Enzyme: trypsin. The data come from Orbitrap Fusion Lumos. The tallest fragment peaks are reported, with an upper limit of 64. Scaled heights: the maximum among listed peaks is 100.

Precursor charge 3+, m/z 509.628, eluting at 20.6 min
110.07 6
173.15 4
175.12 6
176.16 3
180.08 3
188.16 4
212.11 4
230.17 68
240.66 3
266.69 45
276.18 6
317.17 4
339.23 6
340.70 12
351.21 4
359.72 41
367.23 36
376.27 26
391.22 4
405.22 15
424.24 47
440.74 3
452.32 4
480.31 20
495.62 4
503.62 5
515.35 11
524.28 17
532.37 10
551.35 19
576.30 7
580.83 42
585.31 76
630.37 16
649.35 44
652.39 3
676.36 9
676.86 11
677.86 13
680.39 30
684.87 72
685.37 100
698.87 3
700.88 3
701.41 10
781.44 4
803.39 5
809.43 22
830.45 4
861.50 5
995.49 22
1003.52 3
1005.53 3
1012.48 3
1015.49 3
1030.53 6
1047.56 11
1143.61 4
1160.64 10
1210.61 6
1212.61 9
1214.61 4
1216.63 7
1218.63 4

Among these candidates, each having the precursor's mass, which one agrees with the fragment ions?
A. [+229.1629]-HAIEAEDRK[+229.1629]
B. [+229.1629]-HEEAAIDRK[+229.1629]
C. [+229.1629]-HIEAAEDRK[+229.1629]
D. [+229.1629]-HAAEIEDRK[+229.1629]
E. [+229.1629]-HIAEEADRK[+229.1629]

E, peptide [+229.1629]-HIAEEADRK[+229.1629].

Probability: 99%
Matched peaks:
immonium H: 110.07
intact tag: 230.17
b2(2+): 240.66
y2(2+): 266.69
b3(2+): 276.18
a1: 339.23
b4(2+): 340.70
y4-NH3(2+): 351.21
y4(2+): 359.72
b1: 367.23
y1: 376.27
b5(2+): 405.22
y5(2+): 424.24
b6(2+): 440.74
a2: 452.32
b2: 480.31
precursor-H2O(3+): 503.62
y2-NH3: 515.35
y7(2+): 524.28
y2: 532.37
b3: 551.35
b8(2+): 576.30
y8(2+): 580.83
y3-NH3: 630.37
a4: 652.39
b4: 680.39
y4-NH3: 701.41
a5: 781.44
b5: 809.43
y5-NH3: 830.45
b7: 995.49
y7-NH3: 1030.53
y7: 1047.56
y8-NH3: 1143.61
y8: 1160.64